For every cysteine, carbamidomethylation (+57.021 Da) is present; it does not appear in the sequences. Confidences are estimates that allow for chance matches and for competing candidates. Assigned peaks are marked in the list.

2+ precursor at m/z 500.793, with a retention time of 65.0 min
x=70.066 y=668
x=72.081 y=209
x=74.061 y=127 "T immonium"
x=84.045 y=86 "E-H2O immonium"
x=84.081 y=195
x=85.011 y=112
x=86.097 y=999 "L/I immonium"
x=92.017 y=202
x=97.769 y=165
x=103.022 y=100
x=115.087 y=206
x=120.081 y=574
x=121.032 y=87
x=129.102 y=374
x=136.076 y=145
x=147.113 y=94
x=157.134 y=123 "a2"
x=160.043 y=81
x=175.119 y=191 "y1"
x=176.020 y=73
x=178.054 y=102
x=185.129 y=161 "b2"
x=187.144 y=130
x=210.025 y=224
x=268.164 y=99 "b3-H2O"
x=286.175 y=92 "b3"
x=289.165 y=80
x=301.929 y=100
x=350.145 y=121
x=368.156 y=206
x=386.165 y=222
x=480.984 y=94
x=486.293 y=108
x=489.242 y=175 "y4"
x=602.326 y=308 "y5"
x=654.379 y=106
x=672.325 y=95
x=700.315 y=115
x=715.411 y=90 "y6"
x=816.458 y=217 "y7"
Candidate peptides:
#1 LATLLANER - 99%
Modifications: none
Explained intensity: 35%
Backbone bonds with an ion: 5 of 8
Precursor neutral mass: 999.571 Da
Stretches of unproven order: L1-A2, A6-E8

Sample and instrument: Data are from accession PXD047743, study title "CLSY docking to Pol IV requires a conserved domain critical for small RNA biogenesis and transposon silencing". The biological source of the sample is Arabidopsis thaliana. Flower tissue immunoprecipitation, methanol/ammonium acetate precipitation, reduction, alkylation, trypsin digestion; Easy-nanoLC-1000 coupled to Q-Exactive Plus, data-dependent acquisition, 160 min gradient. Conditions of this sample: material: flowers, immunoprecipitated. The protease here was trypsin.